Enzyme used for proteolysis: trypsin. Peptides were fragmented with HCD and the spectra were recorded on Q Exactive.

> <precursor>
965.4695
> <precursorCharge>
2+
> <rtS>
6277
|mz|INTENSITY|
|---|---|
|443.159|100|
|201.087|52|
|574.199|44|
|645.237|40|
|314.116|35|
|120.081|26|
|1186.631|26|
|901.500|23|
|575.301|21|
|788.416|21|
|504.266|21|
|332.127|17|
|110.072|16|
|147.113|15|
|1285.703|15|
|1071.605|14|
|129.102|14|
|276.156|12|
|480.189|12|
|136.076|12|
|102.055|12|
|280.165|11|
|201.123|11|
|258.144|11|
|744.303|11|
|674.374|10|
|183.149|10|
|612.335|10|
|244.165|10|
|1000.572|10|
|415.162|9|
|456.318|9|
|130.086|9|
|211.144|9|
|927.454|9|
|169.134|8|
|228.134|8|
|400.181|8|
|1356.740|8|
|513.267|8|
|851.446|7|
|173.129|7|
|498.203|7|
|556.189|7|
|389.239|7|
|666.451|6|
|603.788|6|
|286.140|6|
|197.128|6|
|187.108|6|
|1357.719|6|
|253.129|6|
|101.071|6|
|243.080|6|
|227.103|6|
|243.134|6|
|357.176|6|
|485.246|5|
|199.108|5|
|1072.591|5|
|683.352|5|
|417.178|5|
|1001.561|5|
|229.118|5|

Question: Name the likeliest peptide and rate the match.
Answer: {"(pyro)-QMAEMAVDAVLNVADIEK": "99%"}

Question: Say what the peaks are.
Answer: 147.113 (y1), 276.156 (y2), 389.239 (y3), 504.266 (y4), 575.301 (y5), 674.374 (y6), 788.416 (y7), 901.500 (y8), 1000.572 (y9), 1071.605 (y10), 1186.631 (y11), 1285.703 (y12), 1356.740 (y13), 243.080 (b2), 314.116 (b3), 443.159 (b4), 574.199 (b5), 645.237 (b6), 744.303 (b7), 129.102 (y1-H2O), 130.086 (y1-NH3), 258.144 (y2-H2O), 556.189 (b5-H2O), 415.162 (a4), 201.087 (int(AE)), 201.123 (int(DI-CO)), 228.134 (int(LN)), 229.118 (int(DI)), 243.134 (int(IE)), 286.140 (int(AVD)), 332.127 (int(MAE)), 357.176 (int(AVDA)), 400.181 (int(NVAD)), 417.178 (int(MAVD)), 101.071 (immonium Q), 102.055 (immonium E)